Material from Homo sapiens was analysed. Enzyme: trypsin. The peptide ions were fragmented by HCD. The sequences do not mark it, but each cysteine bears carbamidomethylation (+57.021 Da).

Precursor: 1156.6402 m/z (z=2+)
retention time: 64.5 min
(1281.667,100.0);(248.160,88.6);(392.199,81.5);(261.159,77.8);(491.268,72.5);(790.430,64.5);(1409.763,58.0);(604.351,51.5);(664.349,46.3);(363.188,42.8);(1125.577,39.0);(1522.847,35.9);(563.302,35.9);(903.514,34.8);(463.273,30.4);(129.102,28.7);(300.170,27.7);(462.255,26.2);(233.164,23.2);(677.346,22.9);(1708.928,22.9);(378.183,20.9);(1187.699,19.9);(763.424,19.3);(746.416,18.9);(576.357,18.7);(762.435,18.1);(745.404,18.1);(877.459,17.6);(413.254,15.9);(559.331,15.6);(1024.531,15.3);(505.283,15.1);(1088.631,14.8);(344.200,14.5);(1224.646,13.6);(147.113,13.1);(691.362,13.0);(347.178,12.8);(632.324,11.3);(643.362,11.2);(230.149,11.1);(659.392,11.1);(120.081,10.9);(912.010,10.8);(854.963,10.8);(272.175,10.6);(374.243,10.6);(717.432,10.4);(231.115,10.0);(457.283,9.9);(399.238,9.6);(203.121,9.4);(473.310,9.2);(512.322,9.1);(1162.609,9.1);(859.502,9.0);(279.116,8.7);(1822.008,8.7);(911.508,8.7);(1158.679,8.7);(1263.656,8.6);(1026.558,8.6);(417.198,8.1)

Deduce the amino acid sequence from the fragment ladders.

The neutral mass calculated from the precursor m/z 1156.6402 and charge 2+ is 2311.266 Da.

y fragments, read from the C-terminus, starting with one water and one proton (19.018):
y1 147.113: +128.095 = K
y2 248.160: +101.047 = T
y3 363.188: +115.028 = D
y4 462.255: +99.067 = V
y5 563.302: +101.047 = T
y6 664.349: +101.047 = T
y7 763.424: +99.075 = V
y8 877.459: +114.035 = N
y9 1024.531: +147.072 = F
y10 1125.577: +101.046 = T
y11 1224.646: +99.069 = V
y12 1281.667: +57.021 = G
y13 1409.763: +128.096 = K
y14 1522.847: +113.084 = L/I
y15 1708.928: +186.081 = W
y16 1822.008: +113.080 = L/I
MH+ - last y ion: 490.27 = residues left unassigned

b ions: N-terminus first, starting mass one proton (1.007):
b2 261.159: +260.152 = a gap that could be F + L/I
b3 392.199: +131.040 = M
b4 491.268: +99.069 = V
b5 604.351: +113.083 = L/I
b6 790.430: +186.079 = W
b7 903.514: +113.084 = L/I
b9 1088.631: +185.117 = a gap that could be G + K
b10 1187.699: +99.068 = V

That gives <260.152>MVLWLKGVTFNVTTVDTK; these steps do not settle the rest. Mass does not tell L from I, so L stands for either.

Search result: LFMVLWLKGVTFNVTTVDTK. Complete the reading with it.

260.152 = LF (calculated 260.152)
Calculated mass 2311.265 Da; observed 2311.266 Da.

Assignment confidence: 0.99
Fragment ions: imm F (120.081); y1-H2O+ (129.102); y1+ (147.113); internal-MV-CO (203.121); y2-H2O+ (230.149); internal-MV (231.115); a2+ (233.164); y2+ (248.160); b2+ (261.159); internal-LW-CO (272.175); internal-FM (279.116); internal-LW (300.170); internal-MVL (344.200); y3+ (363.188); internal-FMV (378.183); b3+ (392.199); internal-VLW (399.238); internal-LWL (413.254); internal-TTVD (417.198); y4+ (462.255); a4+ (463.273); b4+ (491.268); internal-VLWL (512.322); y5+ (563.302); a5+ (576.357); b5+ (604.351); y6+ (664.349); y7-H2O+ (745.404); a6+ (762.435); y7+ (763.424); b6+ (790.430); y15++ (854.963); y8+ (877.459); b7+ (903.514); y16++ (911.508); y16++ isotope (912.010); y9+ (1024.531); y18++ (1026.558); b9+ (1088.631); y10+ (1125.577); b10+ (1187.699); y11+ (1224.646); y12-H2O+ (1263.656); y12+ (1281.667); y13+ (1409.763); y14+ (1522.847); y15+ (1708.928); y16+ (1822.008)